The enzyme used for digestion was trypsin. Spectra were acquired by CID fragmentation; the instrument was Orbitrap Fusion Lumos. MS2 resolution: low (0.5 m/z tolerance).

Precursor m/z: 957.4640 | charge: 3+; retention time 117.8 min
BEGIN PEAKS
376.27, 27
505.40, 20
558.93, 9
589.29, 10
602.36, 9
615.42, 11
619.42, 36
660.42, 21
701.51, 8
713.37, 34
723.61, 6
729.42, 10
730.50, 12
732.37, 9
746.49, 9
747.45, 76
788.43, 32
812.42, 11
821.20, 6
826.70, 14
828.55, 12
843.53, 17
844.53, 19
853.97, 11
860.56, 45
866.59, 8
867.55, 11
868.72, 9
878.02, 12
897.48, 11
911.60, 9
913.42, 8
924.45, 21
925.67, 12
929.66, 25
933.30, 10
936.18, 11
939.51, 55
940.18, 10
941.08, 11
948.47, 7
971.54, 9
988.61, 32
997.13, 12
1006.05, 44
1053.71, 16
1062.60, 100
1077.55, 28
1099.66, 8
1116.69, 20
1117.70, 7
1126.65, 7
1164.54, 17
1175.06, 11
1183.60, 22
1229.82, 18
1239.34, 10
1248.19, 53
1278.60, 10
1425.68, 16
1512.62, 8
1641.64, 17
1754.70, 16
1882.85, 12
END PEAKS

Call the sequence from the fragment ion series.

A precursor at m/z 957.4640 with charge 3+ means a neutral mass of 2869.370 Da.

Starting from water plus a proton (19.018), the y series reads from the C-terminus:
y1 376.27: +357.25 = K(+229.16)
y2 505.40: +129.13 = E
y3 619.42: +114.02 = N
y4 747.45: +128.03 = Q
y5 860.56: +113.11 = L/I
y6 988.61: +128.05 = Q
y7 1116.69: +128.08 = Q
y8 1229.82: +113.13 = L/I
Last y ion to whole peptide (MH+): 1640.56 = unidentified residues

b series, read from the N-terminus, starting from a proton (1.007):
b(n) 589.29: +588.28 = unidentified residues
b(n) 660.42: +71.13 = A
b(n) 788.43: +128.01 = Q
b(n) 948.47: +160.04 = C(+57.02)
b(n) 1077.55: +129.08 = E
b(n) 1164.54: +86.99 = S
b(n) 1278.60: +114.06 = N
b(n) 1425.68: +147.08 = a gap consistent with F, or M(+15.99)
b(n) 1512.62: +86.94 = S
b(n) 1641.64: +129.02 = E
b(n) 1754.70: +113.06 = L/I
b(n) 1882.85: +128.15 = Q

From these steps alone: [588.28]AQC(+57.02)ESN[147.08]SELQQLQNEK(+229.16). L stands for leucine or isoleucine, which have the same mass.

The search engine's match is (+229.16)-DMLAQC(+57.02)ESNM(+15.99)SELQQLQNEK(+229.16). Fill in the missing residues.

588.28: (+229.16)-DML, 588.314 by calculation
147.08: M(+15.99), 147.035 by calculation
The whole peptide comes to 2869.366 Da, against 2869.370 measured.

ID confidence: confident, 99%
What each peak is: 376.27 y1+; 505.40 y2+; 558.93 y7++; 589.29 b3+; 602.36 y3-NH3+; 615.42 y8++; 619.42 y3+; 660.42 b4+; 713.37 b10++; 723.61 y10++; 729.42 y4-H2O+; 730.50 y4-NH3+; 747.45 y4+; 788.43 b5+; 812.42 b12-H2O++; 821.20 b12++; 843.53 y5-NH3+; 853.97 y12++; 860.56 y5+; 878.02 b13++; 897.48 y13++; 948.47 b6+; 971.54 y6-NH3+; 988.61 y6+; 997.13 b15-H2O++; 1006.05 b15++; 1053.71 b16-H2O++; 1062.60 b16++; 1077.55 b7+; 1099.66 y7-NH3+; 1116.69 y7+; 1126.65 b17++; 1164.54 b8+; 1183.60 b18++; 1229.82 y8+; 1239.34 b19-H2O++; 1248.19 b19++; 1278.60 b9+; 1425.68 b10+; 1512.62 b11+; 1641.64 b12+; 1754.70 b13+; 1882.85 b14+